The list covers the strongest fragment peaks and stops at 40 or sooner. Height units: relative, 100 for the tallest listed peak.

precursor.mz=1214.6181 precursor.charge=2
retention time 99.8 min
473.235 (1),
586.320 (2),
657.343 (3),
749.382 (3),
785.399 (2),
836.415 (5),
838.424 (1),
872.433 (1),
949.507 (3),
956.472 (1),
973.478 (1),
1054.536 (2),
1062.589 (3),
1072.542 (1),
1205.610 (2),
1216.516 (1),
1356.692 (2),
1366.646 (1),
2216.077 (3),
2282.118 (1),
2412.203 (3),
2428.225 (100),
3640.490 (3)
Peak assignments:
473.235  y3
586.320  y4
657.343  b6
749.382  y5
785.399  b7
836.415  y6
872.433  b8
949.507  y7
973.478  b9
1054.536  b10-H2O
1062.589  y8
1072.542  b10
1205.610  prec-H2O++
1356.692  y10
1366.646  b12
2216.077  y18
2282.118  b19
2428.225  prec
Possible identities:
1. LVESLDQSTVMYLISYIYYK (near certain)
Molecular formula: C114H174N22O34S
Theoretical neutral mass: 2427.2284 Da
Bond coverage: 13 of 19

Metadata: Proteins were subjected to digestion with trypsin. Data acquired on timsTOF Pro.